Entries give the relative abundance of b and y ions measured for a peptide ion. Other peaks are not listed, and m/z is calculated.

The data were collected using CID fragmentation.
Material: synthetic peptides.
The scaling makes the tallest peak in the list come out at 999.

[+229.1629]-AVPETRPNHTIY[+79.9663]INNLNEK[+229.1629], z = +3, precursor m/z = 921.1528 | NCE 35
<pre>
301.207/30 <b1>
376.276/40 <y1>
400.276/70 <b2>
442.264/20 <b6++>
505.318/10 <y2>
547.811/20 <b8++>
616.341/20 <b9++>
619.361/30 <y3>
626.371/80 <b4>
658.826/30 <y8++>
666.865/10 <b10++>
715.368/20 <y9++>
723.407/20 <b11++>
732.445/20 <y4>
844.922/20 <b12++>
846.488/30 <y5>
883.520/999 <b6>
891.443/30 <y12++>
901.464/80 <b13++>
958.485/20 <b14++>
960.531/30 <y6>
1068.544/80 <y15++>
1073.615/20 <y7>
1133.065/50 <y16++>
1181.591/50 <y17++>
1231.674/20 <b9>
1316.645/20 <y8>
1429.729/10 <y9>
</pre>

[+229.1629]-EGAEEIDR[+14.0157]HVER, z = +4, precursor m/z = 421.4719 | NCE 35
<pre>
175.119/30 <y1>
202.119/30 <y3++>
237.473/380 <y5+++>
270.648/20 <y4++>
304.162/90 <y2>
313.510/190 <y7+++>
355.706/90 <y5++>
356.525/270 <y8+++>
359.213/50 <b1>
399.539/190 <y9+++>
403.230/190 <y3>
413.220/539 <y6++>
416.234/280 <b2>
442.225/20 <y11+++>
460.575/60 <b10+++>
469.762/839 <y7++>
487.271/609 <b3>
503.590/20 <b11+++>
534.283/999 <y8++>
540.289/70 <y4>
572.296/70 <b8++>
598.805/290 <y9++>
616.314/230 <b4>
640.825/110 <b9++>
745.357/160 <b5>
973.468/40 <b7>
</pre>

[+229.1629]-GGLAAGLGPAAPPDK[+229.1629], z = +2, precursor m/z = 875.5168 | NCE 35
<pre>
344.213/30 <b2>
376.276/360 <y1>
457.297/90 <b3>
491.303/50 <y2>
528.334/150 <b4>
588.355/70 <y3>
599.371/160 <b5>
656.393/200 <b6>
685.408/999 <y4>
756.445/130 <y5>
769.477/360 <b7>
826.498/320 <b8>
827.482/130 <y6>
923.551/20 <b9>
924.535/200 <y7>
981.557/280 <y8>
994.588/230 <b10>
1065.625/819 <b11>
1094.641/40 <y9>
1151.662/120 <y10>
1162.678/10 <b12>
1222.699/60 <y11>
1293.736/30 <y12>
1374.758/170 <b14>
</pre>

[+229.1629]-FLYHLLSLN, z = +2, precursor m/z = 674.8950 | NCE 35
<pre>
246.145/16 <y2>
333.177/32 <y3>
395.726/523 <b4++>
446.261/48 <y4>
452.268/919 <b5++>
490.323/32 <b2>
508.810/999 <b6++>
552.326/793 <b7++>
559.345/63 <y5>
608.868/95 <b8++>
653.386/174 <b3>
696.404/32 <y6>
790.445/206 <b4>
903.529/206 <b5>
1016.613/174 <b6>
1103.645/16 <b7>
</pre>

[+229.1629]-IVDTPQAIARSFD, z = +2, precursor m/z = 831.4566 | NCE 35
<pre>
343.254/170 <b1>
442.323/150 <b2>
524.246/20 <y4>
557.350/999 <b3>
595.283/60 <y5>
647.888/130 <b10++>
658.397/170 <b4>
660.333/20 <y12++>
691.404/80 <b11++>
708.367/120 <y6>
755.450/10 <b5>
764.938/569 <b12++>
779.405/40 <y7>
883.509/40 <b6>
907.463/20 <y8>
954.546/100 <b7>
1004.516/190 <y9>
1067.630/80 <b8>
1105.564/789 <y10>
1138.667/30 <b9>
1220.591/120 <y11>
1319.659/170 <y12>
</pre>

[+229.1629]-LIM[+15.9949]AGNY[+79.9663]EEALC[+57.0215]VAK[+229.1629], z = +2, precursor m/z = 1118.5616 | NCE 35
<pre>
343.254/440 <b1>
376.276/589 <y1>
447.313/549 <y2>
456.338/889 <b2>
510.291/10 <y7++>
546.381/360 <y3>
574.813/20 <y8++>
603.374/440 <b3>
674.411/330 <b4>
696.328/30 <y9++>
706.412/989 <y4>
731.432/160 <b5>
753.349/40 <y10++>
781.860/160 <y11++>
817.378/90 <y12++>
819.496/509 <y5>
845.475/230 <b6>
890.533/789 <y6>
947.438/70 <y14++>
1019.576/529 <y7>
1088.505/699 <b7>
1148.618/320 <y8>
1217.547/300 <b8>
1346.590/410 <b9>
1391.648/200 <y9>
1417.627/300 <b10>
1505.691/210 <y10>
1530.711/500 <b11>
1562.712/999 <y11>
1633.749/779 <y12>
1690.742/130 <b12>
1780.785/330 <y13>
1789.810/300 <b13>
1860.847/290 <b14>
1893.869/170 <y14>
</pre>

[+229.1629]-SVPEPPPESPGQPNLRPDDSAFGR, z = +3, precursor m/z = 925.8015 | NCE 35
<pre>
317.202/120 <b1>
416.271/270 <b2>
513.323/20 <b3>
537.278/410 <y5>
567.289/10 <y10++>
642.366/450 <b4>
652.305/220 <y6>
672.836/20 <y12++>
739.419/30 <b5>
813.903/50 <y15++>
857.419/410 <y16++>
864.385/60 <y8>
956.510/50 <b16++>
970.466/40 <y18++>
1018.993/60 <y19++>
1020.486/10 <y9>
1062.567/330 <b8>
1067.519/999 <y20++>
1120.063/460 <b19++>
1132.041/20 <y21++>
1149.599/30 <b9>
1180.567/769 <y22++>
1199.098/20 <b21++>
1230.101/30 <y23++>
1272.632/20 <b22++>
1301.143/50 <b23++>
1431.732/20 <b12>
1713.830/10 <y16>
</pre>